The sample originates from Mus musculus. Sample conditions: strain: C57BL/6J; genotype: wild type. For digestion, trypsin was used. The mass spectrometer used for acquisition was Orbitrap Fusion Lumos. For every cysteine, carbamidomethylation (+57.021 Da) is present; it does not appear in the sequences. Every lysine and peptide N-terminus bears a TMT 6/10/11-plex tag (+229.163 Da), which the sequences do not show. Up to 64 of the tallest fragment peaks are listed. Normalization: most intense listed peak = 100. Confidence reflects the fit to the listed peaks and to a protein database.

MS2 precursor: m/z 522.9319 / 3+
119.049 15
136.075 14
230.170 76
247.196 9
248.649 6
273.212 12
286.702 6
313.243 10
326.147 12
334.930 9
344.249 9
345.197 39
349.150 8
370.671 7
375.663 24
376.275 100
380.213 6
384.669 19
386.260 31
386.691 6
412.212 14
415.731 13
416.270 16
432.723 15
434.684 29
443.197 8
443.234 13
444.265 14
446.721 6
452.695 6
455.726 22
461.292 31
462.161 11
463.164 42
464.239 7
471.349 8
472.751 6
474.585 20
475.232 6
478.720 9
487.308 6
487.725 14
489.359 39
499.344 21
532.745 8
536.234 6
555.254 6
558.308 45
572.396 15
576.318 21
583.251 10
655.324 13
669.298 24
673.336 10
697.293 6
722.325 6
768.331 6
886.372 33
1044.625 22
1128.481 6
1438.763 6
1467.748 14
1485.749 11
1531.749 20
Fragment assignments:
  376.275 y1
  230.170 intact tag
  345.197 b1
  489.359 y2
  669.298 a4
  416.270 a2
  572.396 y3-CH4SO
  444.265 b2
  136.075 Imm-Y
  583.251 b3
  349.150 int. NAY
  471.349 y2-H2O
  555.254 a3
  697.293 b4
  768.331 b5
Ranking: {"DVDNAYM[Oxidation]IK plus an aluminium ion in place of three protons (+23.958 Da), site not determined": 0.90}
Source protein: Keratin, type II cytoskeletal 2 epidermal (KRT2, P35908) | Measured neutral mass: 1565.774 Da